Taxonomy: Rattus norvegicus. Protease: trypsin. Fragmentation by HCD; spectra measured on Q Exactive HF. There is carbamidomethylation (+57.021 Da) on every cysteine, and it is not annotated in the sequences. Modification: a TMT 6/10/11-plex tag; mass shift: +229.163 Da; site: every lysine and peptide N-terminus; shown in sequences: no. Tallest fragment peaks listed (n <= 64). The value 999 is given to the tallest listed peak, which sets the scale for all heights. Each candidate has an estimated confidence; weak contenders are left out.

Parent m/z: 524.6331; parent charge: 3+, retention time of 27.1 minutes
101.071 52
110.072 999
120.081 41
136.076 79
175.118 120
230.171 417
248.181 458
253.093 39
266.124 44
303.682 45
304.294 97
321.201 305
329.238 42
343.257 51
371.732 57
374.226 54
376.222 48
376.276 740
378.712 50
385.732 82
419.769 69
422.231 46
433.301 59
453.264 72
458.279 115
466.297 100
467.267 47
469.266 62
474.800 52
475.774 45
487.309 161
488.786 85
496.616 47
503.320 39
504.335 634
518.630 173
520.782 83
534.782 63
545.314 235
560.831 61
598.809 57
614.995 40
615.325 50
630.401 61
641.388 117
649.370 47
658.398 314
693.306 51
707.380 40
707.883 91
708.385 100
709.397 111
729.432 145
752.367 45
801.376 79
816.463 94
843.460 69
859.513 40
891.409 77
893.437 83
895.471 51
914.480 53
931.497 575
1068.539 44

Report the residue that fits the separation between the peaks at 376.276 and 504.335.
They sit 128.059 apart, and that matches glutamine (Q) (residue mass 128.059).

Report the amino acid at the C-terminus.
Lysine, i.e. K.

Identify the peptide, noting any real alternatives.
* LDSLASDHQK (0.99)

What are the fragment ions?
376.276 y1; 504.335 y2; 641.388 y3; 321.201 y3 2+; 378.712 y4 2+; 843.460 y5; 422.231 y5 2+; 914.480 y6; 615.325 y9 2+; 343.257 b1; 458.279 b2; 545.314 b3; 658.398 b4; 729.432 b5; 816.463 b6; 931.497 b7; 1068.539 b8; 534.782 b8 2+; 598.809 b9 2+; 487.309 y2-NH3; 630.401 a4; 518.630 precursor-H2O 3+; 253.093 DH internal; 266.124 HQ internal; 101.071 immonium Q; 110.072 immonium H; 230.171 whole tag